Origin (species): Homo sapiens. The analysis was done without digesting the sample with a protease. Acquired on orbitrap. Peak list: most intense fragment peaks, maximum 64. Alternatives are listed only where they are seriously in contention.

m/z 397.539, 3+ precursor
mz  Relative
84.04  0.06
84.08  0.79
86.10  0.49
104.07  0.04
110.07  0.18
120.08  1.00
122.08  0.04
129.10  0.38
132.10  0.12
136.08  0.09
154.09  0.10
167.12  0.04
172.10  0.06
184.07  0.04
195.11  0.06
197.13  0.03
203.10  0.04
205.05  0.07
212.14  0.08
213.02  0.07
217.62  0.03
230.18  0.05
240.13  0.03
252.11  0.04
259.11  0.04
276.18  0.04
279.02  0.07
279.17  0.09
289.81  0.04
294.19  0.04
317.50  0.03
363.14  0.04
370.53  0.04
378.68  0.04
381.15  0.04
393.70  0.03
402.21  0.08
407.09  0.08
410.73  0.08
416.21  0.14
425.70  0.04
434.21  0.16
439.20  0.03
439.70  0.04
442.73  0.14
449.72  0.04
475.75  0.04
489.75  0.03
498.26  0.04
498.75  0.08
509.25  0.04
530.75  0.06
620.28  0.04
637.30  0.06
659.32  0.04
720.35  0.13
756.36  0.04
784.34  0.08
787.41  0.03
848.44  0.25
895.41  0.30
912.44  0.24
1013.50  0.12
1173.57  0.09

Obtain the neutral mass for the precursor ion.
1189.595 Da, the result of (m/z minus 1.00728) times 3.

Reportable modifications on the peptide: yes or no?
Yes. The peptide carries the following: oxidation on M2.

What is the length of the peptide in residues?
9 residues long.

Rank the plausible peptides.
KM(+15.99)QKENHFL, 99%

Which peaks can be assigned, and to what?
Imm-F = 120.08, Imm-K-NH3 = 84.08, Imm-L/I = 86.10, b7-NH3 = 895.41, b7-CH4SO = 848.44, b7 = 912.44, Imm-H = 110.07, y1 = 132.10, y2 = 279.17, b2-CH4SO = 212.14, Imm-E-H2O = 84.04, y7-NH3++ = 449.72, y5 = 659.32, b2-NH3 = 259.11, internal ENH-H2O = 363.14, internal KENH = 509.25, internal ENH = 381.15, y6 = 787.41

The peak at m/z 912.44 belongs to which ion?
Identity of m/z 912.44: b7 - the first 7 residues (KMQKENH), charge 1+.

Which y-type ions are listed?
y1, y2, y5 and y6.

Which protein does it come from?
Schlafen family member 5 (SLFN5, Q08AF3), residues 88 to 96.